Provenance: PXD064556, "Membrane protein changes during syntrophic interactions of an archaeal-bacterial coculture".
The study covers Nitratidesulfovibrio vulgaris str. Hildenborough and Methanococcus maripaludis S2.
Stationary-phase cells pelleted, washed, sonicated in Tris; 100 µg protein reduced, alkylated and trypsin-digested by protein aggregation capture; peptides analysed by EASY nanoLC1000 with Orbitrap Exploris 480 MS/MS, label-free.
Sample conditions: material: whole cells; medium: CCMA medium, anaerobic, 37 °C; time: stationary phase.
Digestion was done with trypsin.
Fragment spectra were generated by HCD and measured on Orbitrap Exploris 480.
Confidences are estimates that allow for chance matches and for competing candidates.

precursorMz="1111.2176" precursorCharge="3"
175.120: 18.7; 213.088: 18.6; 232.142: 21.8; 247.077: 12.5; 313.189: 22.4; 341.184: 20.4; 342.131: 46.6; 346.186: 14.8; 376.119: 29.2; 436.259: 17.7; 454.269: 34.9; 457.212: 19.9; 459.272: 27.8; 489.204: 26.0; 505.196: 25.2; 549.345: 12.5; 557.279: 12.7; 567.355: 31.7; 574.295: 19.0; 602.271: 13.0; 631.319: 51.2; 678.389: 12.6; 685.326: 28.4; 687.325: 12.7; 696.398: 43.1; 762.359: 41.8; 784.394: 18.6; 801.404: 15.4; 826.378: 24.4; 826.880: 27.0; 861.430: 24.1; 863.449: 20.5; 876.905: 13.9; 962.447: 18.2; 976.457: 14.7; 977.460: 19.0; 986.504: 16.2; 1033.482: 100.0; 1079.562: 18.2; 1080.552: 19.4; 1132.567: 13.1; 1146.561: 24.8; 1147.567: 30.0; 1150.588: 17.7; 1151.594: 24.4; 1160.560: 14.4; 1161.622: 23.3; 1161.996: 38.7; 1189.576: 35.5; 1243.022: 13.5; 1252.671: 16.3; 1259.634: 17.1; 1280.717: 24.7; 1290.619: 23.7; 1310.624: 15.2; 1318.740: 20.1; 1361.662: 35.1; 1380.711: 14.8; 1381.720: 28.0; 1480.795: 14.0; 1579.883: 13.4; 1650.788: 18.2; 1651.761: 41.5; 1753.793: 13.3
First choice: VRSQNAMMLEVAAQAEQIATGVADETEELAR (90%)
Modifications: none | Calculated monoisotopic mass: 3330.6184 Da | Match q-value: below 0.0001 | Protein: Methyl-accepting chemotaxis protein (DVU_1884, Q72AV6) | Protein positions: 511-541 | Taxon: Nitratidesulfovibrio vulgaris | Observed mass: 3330.631 Da | Order taken from the database: V1-E10, A12-I18, G21-V22, D24-A30
Fragment ions: [(175.120, "y1+"), (962.447, "y8+"), (1033.482, "y9+"), (1132.567, "a10+"), (1160.560, "b10+"), (1189.576, "y11+"), (1259.634, "b11+"), (1290.619, "y12+"), (1361.662, "y13+")]
Probable co-eluting peptide: SGPVLLEPIMDVEVVTPDEYLGDVMGDLNGR (3+, m/z 1110.55): y2+ 232.142, b4+ 341.184, y3+ 346.186, b5+ 454.269, y4+ 459.272, b6+ 567.355, y5+ 574.295, y6+ 631.319, b7+ 696.398, y7+ 762.359, y8+ 861.430, y9+ 976.457, y11+ 1146.561, b13+ 1380.711